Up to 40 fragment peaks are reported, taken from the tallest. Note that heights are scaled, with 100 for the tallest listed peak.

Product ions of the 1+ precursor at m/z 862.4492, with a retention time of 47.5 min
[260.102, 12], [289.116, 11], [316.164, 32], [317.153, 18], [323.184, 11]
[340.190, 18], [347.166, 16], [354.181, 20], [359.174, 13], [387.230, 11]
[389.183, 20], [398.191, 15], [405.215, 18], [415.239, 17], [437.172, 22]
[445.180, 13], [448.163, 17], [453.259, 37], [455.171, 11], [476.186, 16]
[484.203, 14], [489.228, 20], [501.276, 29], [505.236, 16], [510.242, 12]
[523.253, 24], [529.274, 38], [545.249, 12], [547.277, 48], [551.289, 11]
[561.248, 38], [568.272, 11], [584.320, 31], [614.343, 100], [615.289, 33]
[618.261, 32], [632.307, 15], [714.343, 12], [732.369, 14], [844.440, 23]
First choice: MAIVGGMAL
Confidence in the match: probable
Competing matches: none close
Formula: C37H67N9O10S2 | Monoisotopic mass: 861.4452 Da | Error: -3.8 ppm | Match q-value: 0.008 | Neutral mass: 861.442 Da | Order taken from the database: M1-I3, M7-L9
Peak labels:
547.28: y6+
316.16: b3+
415.24: b4+
529.27: b6+
844.44: precursor-H2O+

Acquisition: The analysed material came from Homo sapiens. Undigested sample; no protease applied. Acquisition was done on Bruker Daltonics timsTOF series.